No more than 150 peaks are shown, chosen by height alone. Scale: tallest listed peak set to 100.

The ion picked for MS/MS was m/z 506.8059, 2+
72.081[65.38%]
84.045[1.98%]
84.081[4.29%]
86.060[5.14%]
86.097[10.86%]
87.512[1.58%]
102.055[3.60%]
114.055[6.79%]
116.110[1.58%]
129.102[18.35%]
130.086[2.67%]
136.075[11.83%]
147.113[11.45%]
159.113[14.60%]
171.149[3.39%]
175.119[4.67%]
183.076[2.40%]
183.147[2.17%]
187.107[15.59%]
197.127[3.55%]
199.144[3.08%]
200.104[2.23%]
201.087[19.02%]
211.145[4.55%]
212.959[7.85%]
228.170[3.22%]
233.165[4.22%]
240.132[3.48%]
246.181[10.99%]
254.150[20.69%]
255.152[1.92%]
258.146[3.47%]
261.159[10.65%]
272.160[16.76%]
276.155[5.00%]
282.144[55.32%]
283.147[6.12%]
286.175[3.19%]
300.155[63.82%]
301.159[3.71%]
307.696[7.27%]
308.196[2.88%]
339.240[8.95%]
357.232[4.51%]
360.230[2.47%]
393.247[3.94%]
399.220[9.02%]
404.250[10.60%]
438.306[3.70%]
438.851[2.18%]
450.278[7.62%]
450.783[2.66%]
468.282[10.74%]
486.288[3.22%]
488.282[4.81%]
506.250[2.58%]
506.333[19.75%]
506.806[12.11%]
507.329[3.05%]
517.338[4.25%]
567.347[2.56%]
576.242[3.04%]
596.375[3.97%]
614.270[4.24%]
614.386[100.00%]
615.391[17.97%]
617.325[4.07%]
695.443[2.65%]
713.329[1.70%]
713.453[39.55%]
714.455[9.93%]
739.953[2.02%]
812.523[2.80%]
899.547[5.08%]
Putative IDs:
1. (ac)-ASVVPLKEK - 99%
Mods: acetylation on the N-terminus | Cleavages seen: 8 of 8 | From protein: ATP synthase F(0) complex subunit f, mitochondrial (ATP5MF, Q28851) | Location: 2-10 | Taxon: Bos taurus | Order not fixed by the main ion series: none
Peaks accounted for: 147.113 y1, 276.155 y2, 404.250 y3, 517.338 y4, 614.386 y5, 307.696 y5^2, 713.453 y6, 357.232 y6^2, 812.523 y7, 899.547 y8, 450.278 y8^2, 114.055 b1, 201.087 b2, 300.155 b3, 399.220 b4, 129.102 y1-H2O, 130.086 y1-NH3, 258.146 y2-H2O, 596.375 y5-H2O, 695.443 y6-H2O, 183.076 b2-H2O, 282.144 b3-H2O, 86.060 a1, 272.160 a3, 506.806 prec^2, 159.113 internal SV-CO, 171.149 internal VV-CO, 183.147 internal PL-CO, 187.107 internal SV, 197.127 internal VP, 199.144 internal VV, 211.145 internal PL, 286.175 internal SVV, 339.240 internal PLK, 438.306 internal VPLK, 468.282 internal PLKE, 72.081 Imm-V, 84.045 Imm-E-H2O, 84.081 Imm-K-NH3, 86.097 Imm-L/I, 102.055 Imm-E, 283.147 b3-H2O+i, 301.159 b3+i, 308.196 y5^2+i, 450.783 y8^2+i, 615.391 y5+i, 714.455 y6+i

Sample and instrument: Sample from Bos taurus. The sample: strain: German Holstein; material: kidney cortex and medulla; medium: total mixed ration, 15% crude protein. The protease here was trypsin. Recorded on Q Exactive HF.